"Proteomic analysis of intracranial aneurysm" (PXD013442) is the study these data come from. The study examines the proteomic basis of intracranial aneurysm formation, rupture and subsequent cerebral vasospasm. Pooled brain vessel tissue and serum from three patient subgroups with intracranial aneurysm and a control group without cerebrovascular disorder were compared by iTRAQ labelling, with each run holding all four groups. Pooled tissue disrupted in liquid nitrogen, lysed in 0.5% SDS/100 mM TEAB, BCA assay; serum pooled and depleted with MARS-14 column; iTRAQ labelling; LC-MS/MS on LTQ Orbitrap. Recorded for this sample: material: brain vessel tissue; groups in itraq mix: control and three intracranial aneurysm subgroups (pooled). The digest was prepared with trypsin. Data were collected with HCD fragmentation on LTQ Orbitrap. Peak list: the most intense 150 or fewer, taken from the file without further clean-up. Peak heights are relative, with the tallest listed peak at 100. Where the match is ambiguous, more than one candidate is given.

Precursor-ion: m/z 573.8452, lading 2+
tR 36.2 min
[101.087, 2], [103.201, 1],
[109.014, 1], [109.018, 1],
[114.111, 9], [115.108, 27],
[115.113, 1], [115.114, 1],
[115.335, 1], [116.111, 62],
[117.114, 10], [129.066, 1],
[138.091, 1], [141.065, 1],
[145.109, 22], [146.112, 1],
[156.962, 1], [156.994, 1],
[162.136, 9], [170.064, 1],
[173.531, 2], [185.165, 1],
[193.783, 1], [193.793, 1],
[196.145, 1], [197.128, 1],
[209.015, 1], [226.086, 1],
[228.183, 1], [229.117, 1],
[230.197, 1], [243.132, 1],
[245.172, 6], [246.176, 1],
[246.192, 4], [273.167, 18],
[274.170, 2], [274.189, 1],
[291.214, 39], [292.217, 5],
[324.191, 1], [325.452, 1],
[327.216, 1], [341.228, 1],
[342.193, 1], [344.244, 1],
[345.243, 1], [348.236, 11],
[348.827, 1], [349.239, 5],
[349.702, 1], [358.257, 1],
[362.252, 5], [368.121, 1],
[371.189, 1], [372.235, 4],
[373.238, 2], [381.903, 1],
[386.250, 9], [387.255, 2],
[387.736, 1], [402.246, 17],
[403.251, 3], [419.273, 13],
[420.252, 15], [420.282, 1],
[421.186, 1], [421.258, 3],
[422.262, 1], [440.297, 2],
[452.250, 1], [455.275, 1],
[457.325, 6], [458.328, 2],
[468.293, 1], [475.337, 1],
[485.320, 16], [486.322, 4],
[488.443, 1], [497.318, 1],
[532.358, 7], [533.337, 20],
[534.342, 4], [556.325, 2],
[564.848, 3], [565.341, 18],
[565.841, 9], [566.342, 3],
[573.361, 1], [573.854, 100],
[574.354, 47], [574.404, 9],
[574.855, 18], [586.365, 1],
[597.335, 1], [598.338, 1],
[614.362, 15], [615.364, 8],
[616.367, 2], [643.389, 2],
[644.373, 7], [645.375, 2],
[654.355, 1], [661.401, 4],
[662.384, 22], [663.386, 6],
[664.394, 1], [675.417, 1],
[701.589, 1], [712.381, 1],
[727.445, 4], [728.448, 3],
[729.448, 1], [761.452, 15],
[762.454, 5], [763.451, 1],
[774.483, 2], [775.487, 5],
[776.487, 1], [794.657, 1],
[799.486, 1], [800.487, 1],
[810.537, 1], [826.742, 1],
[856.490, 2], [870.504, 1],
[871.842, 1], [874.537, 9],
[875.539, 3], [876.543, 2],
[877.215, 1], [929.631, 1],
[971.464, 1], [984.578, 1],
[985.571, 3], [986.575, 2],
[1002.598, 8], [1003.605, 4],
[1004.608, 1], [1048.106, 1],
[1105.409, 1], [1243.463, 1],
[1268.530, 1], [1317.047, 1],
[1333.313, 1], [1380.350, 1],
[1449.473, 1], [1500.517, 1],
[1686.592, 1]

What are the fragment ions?
y1+ +K(itraq4) = 291.214, y2+ +E = 420.252, y3+ +I = 533.337, y4+ +E = 662.384, y5+ +V = 761.452, y6+ +L = 874.537, b1+ +(itraq4)-Q = 273.167, b2+ +L = 386.250, b3+ +V = 485.320, b4+ +E = 614.362, b5+ +I = 727.445, b6+ +E = 856.490, y1-NH3+ = 274.189, y2-H2O+ = 402.246, y4-H2O+ = 644.373, b3-NH3+ = 468.293, b4-NH3+ = 597.335, a1+ = 245.172, a2+ = 358.257, a3+ = 457.325, a4+ = 586.365, precursor-H2O++ = 564.848, precursor-NH3++ = 565.341, precursor++ = 573.854, internal-VE = 229.117, internal-EI = 243.132, whole tag = 145.109, tag reporter = 114.111, tag reporter = 115.108, tag reporter = 115.113, tag reporter = 115.114, tag reporter = 116.111, tag reporter = 117.114, whole tag isotope = 146.112, a1+ isotope = 246.176, b1+ isotope = 274.170, y1+ isotope = 292.217, b2+ isotope = 387.255, y2-H2O+ isotope = 403.251, y2+ isotope = 421.258, y2+ 2nd isotope = 422.262, a3+ isotope = 458.328, b3+ isotope = 486.322, y3+ isotope = 534.342, precursor-NH3++ isotope = 565.841, precursor-NH3++ 2nd isotope = 566.342, precursor++ isotope = 574.354, precursor++ 2nd isotope = 574.855, b4-NH3+ isotope = 598.338, b4+ isotope = 615.364, b4+ 2nd isotope = 616.367, y4-H2O+ isotope = 645.375, y4+ isotope = 663.386, y4+ 2nd isotope = 664.394, b5+ isotope = 728.448, b5+ 2nd isotope = 729.448, y5+ isotope = 762.454, y5+ 2nd isotope = 763.451, y6+ isotope = 875.539, y6+ 2nd isotope = 876.543

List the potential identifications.
(itraq4)-QLVEIEK(itraq4)
Assignment confidence: 90%

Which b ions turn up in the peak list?
b1, b2, b3, b4, b5 and b6.

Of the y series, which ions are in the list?
y1, y2, y3, y4, y5 and y6.

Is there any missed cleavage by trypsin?
The peptide contains none.